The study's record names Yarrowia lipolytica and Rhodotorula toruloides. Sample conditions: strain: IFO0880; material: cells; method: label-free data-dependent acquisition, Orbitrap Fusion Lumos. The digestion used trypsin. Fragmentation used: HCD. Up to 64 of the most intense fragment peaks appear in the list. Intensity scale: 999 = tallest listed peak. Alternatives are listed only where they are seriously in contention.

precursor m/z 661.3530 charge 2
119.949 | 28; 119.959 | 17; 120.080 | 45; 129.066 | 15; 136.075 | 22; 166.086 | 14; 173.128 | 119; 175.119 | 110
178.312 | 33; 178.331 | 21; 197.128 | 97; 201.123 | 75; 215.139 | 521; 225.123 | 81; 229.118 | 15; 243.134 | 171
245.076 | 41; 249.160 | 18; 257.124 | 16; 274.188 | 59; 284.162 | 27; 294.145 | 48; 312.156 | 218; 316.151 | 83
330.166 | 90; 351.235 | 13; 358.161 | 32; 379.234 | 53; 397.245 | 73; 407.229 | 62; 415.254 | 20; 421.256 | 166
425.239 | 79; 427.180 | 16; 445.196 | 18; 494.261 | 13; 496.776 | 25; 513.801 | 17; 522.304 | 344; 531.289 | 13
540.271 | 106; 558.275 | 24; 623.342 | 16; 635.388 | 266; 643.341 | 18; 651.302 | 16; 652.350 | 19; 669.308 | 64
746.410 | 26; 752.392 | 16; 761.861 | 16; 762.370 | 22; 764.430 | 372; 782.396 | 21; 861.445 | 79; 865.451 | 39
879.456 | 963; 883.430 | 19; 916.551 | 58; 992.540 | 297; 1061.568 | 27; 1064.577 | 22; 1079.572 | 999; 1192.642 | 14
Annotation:
175.119: y1
274.188: y2
421.256: y3
522.304: y4
635.388: y5
764.430: y6
879.456: y7
992.540: y8
496.776: y8^2
1079.572: y9
243.134: b2
330.166: b3
558.275: b5
861.445: y7-H2O
1061.568: y9-H2O
531.289: y9-H2O^2
225.123: b2-H2O
312.156: b3-H2O
425.239: b4-H2O
540.271: b5-H2O
669.308: b6-H2O
782.396: b7-H2O
215.139: a2
652.350: precursor-H2O^2
173.128: int. LS-CO
201.123: int. LS
229.118: int. LD
245.076: int. DE
316.151: int. SLD
358.161: int. LDE
445.196: int. SLDE
120.080: immonium F
Ranking:
1) ELSLDELTFVR - very high
Molecular formula: C59H96N14O20 | Calculated monoisotopic mass: 1320.6925 Da | Mass error: -0.8 ppm | Matched intensity: 86% | Measured neutral mass: 1320.691 Da | Order taken from the database: E1-L2